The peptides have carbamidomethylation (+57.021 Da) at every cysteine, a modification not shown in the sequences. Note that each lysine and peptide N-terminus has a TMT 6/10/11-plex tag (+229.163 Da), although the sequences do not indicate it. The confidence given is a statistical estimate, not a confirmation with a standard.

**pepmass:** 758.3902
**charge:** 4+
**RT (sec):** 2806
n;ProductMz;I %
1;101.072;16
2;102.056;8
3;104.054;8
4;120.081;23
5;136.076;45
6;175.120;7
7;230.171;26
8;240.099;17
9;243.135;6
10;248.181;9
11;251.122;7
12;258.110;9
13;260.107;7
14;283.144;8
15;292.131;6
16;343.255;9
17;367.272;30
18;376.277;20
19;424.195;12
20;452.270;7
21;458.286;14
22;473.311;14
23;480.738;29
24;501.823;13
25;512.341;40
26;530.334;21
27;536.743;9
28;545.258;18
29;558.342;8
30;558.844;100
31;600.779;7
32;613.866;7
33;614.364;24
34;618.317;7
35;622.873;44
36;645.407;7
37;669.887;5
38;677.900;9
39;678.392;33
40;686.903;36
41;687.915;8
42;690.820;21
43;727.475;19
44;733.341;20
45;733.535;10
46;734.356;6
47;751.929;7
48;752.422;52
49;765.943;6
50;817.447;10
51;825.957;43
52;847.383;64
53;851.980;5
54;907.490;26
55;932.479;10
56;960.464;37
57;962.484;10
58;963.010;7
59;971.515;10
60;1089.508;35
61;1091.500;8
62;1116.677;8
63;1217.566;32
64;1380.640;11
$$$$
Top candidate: IDCDNLEQYFMQQGGGPDKK
Chance of being right: 99%
Also possible: none
PTMs: only the fixed ones
Chemical formula: C123[13C]12H211N30[15N]3O41S2
Measured neutral mass: 3029.532 Da
Fragment annotation: [(376.277, "y1"), (733.535, "y2"), (367.272, "y2(2+)"), (473.311, "y4(2+)"), (501.823, "y5(2+)"), (530.334, "y6(2+)"), (1116.677, "y7"), (558.844, "y7(2+)"), (622.873, "y8(2+)"), (686.903, "y9(2+)"), (752.422, "y10(2+)"), (825.957, "y11(2+)"), (907.490, "y12(2+)"), (971.515, "y13(2+)"), (343.255, "b1"), (458.286, "b2"), (618.317, "b3"), (733.341, "b4"), (847.383, "b5"), (960.464, "b6"), (1089.508, "b7"), (1217.566, "b8"), (1380.640, "b9"), (613.866, "y8-H2O(2+)"), (614.364, "y8-NH3(2+)"), (677.900, "y9-H2O(2+)"), (678.392, "y9-NH3(2+)"), (817.447, "y11-NH3(2+)"), (963.010, "y13-NH3(2+)"), (932.479, "a6"), (240.099, "int EQ-H2O"), (243.135, "int LE"), (258.110, "int EQ"), (260.107, "int MQ"), (292.131, "int QY"), (101.072, "Imm-Q"), (102.056, "Imm-E"), (104.054, "Imm-M"), (120.081, "Imm-F"), (136.076, "Imm-Y"), (230.171, "intact tag")]

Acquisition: Derived from Rattus norvegicus. Conditions of this sample: material: adenohypophysis; multiplexed conditions: negative control and GnRH (gonadorelin) treated. The digest was prepared with trypsin. MS2 spectra: HCD, acquired on Q Exactive HF.